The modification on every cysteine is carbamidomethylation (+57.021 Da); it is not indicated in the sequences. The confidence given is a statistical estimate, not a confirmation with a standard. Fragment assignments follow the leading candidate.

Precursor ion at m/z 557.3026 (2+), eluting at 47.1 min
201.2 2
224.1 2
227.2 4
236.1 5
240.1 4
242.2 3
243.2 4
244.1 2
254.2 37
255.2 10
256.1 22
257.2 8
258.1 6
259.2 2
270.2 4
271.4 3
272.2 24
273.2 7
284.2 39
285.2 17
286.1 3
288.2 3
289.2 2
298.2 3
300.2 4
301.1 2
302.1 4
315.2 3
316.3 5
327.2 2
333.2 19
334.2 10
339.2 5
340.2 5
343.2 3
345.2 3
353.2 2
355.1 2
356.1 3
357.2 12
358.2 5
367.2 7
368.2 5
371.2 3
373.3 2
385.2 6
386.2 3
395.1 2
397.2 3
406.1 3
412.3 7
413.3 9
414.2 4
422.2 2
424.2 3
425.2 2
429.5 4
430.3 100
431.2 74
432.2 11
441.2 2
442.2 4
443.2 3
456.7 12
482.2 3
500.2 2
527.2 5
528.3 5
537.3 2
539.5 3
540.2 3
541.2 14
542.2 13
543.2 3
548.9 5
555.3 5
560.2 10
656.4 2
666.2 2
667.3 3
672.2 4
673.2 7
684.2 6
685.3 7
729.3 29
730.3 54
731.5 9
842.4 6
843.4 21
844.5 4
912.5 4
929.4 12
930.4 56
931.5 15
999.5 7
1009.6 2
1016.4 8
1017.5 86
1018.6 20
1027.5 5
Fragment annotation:
333.2: y2+ +WK
430.3: y3+ +P
729.3: y6+ +GLE
842.4: y7+ +L
929.4: y8+ +S
272.2: b3+ +PSS
385.2: b4+ +L
442.2: b5+ +G
555.3: b6+ +L
684.2: b7+ +E
412.3: y3-H2O+
541.2: y4-H2O+
254.2: b3-H2O+
367.2: b4-H2O+
424.2: b5-H2O+
537.3: b6-H2O+
357.2: a4+
Suggested sequence: PSSLGLEPWK, probability 99%
PTMs: none; Elemental formula: C52H80N12O15; Error: +3.6 ppm; Intensity explained: 29%; Bond coverage: 7 of 9; Protein match: Putative NAD(P)H nitroreductase YfkO (yfkO, O34475); Position in protein: 43-52

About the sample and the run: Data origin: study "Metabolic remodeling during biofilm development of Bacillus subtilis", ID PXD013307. Sample species: Bacillus subtilis subsp. subtilis NCIB 3610 = ATCC 6051 = DSM 10. Recorded for this sample: strain: NCIB 3610; material: pellicle biofilm cells; time: 32 h. Digestion was done with trypsin. Precursors were fragmented using HCD. Fragment m/z values are accurate only to about 0.5.